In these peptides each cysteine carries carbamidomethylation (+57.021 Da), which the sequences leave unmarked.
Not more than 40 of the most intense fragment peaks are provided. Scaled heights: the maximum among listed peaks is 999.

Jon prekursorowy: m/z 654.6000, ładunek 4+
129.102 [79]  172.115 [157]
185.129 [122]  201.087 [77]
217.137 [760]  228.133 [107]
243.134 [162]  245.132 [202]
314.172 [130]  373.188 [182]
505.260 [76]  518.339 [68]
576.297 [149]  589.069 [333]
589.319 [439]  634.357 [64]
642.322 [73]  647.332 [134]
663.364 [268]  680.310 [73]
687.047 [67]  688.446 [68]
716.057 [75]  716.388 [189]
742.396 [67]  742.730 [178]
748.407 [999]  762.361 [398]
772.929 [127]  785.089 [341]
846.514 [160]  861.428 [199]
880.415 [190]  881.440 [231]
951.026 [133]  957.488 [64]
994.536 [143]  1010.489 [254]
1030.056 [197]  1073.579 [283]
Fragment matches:
y1-H2O: 129.102
a2: 217.137
int. EL: 243.134
b2: 245.132
b3: 373.188
y4: 518.339
y18+++: 634.357
y19+++: 663.364
y20+++: 687.047
y6: 688.446
y21+++: 716.057
y21+++ M+1: 716.388
y22+++: 748.407
y14++: 772.929
y8: 846.514
y18++: 951.026
y19++: 994.536
y20++: 1030.056
y21++: 1073.579
Sequence: MIQPSASGSLVGRENELSAGLSKRK [fairly high, 90%]
Mods: none; Formula: C109H191N35O37S; Precursor error: -5.8 ppm; Source protein: Geminin (GMNN, O75496); Position in protein: 28-52; Observed mass: 2614.371 Da; Stretches of unproven order: M1-I2, G8-V11, G12-L17, S18-A19, G20-L21, S22-K25

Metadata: In terms of species, the sample is from Homo sapiens. The digest was prepared with trypsin. Precursor fragmentation: HCD.